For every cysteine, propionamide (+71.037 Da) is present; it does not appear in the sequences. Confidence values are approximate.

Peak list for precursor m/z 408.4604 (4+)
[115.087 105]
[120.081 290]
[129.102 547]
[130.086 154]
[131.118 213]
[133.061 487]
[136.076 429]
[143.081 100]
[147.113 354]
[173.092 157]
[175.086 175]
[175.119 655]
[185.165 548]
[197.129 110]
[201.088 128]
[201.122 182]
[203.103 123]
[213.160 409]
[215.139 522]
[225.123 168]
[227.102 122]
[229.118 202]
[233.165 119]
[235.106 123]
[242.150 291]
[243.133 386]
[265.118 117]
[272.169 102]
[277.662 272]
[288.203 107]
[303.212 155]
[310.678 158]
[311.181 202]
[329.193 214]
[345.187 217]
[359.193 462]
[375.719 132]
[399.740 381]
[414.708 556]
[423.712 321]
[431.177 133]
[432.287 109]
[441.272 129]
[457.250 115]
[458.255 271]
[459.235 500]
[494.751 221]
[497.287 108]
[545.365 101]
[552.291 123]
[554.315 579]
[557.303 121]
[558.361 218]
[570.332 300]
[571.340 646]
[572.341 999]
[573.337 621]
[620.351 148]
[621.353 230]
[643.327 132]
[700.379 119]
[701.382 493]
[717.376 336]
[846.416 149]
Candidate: IVLDSDAAEYGGHKR
How sure: 0.99
Modified residues: none
Monoisotopic mass: 1629.8111 Da
Error: +0.9 ppm
Observed mass: 1629.812 Da
Residues whose order the peaks leave open: I1-V2, L3-D4, S5-D6, G12-H13
Annotated peaks:
136.08 imm(Y)
175.12 y1
185.17 a2
213.16 b2
277.66 y5^2
303.21 y2
359.19 y6^2
414.71 y7-H2O^2
423.71 y7^2
431.18 internal LDSD
441.27 b4
459.24 y8^2
494.75 y9^2
497.29 y4
554.32 y5
643.33 b6
717.38 y6
846.42 y7

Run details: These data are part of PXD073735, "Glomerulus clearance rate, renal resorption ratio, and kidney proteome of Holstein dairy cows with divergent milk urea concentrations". Sample source (organism): Bos taurus. Conditions of this sample: strain: German Holstein; material: kidney cortex and medulla; medium: total mixed ration, 15% crude protein. Protease: trypsin. Mass spectrometer used: Q Exactive HF.